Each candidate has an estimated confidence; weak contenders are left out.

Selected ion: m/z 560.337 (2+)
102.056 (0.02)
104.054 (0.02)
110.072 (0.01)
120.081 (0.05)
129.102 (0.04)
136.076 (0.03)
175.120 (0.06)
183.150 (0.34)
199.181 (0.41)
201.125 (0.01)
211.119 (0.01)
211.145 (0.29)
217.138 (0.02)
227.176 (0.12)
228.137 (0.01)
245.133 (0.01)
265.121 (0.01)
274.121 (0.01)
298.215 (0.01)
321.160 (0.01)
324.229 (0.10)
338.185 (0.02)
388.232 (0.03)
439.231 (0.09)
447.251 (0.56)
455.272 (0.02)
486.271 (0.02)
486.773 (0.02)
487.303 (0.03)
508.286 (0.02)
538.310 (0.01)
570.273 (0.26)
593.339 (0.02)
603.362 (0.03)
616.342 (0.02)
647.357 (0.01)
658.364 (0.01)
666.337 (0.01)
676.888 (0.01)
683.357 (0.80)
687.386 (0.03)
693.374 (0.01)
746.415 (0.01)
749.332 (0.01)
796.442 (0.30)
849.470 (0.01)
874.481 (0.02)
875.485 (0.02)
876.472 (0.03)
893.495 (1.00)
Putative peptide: IIPLLMTYR
How sure: 99%
Other candidates: none found
Bond coverage: 7 of 8 | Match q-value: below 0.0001 | Observed mass: 1118.659 Da | Order not fixed by the main ion series: none
Annotated peaks: immonium M at 104.054; immonium Y at 136.076; y1 at 175.120; internal IP-CO at 183.150; a2 at 199.181; internal IP at 211.145; internal LM-CO at 217.138; b2 at 227.176; internal LM at 245.133; internal TY at 265.121; y2-NH3 at 321.160; b3 at 324.229; y2 at 338.185; y3 at 439.231; y7++ at 447.251; internal PLLM at 455.272; y4 at 570.273; y5-NH3 at 666.337; y5 at 683.357; y6 at 796.442; y7-H2O at 875.485; y7-NH3 at 876.472; y7 at 893.495

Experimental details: Species in the dataset: Nitratidesulfovibrio vulgaris str. Hildenborough and Methanococcus maripaludis S2. Digestion enzyme: trypsin. Which instrument and fragmentation? Orbitrap Exploris 480 and HCD.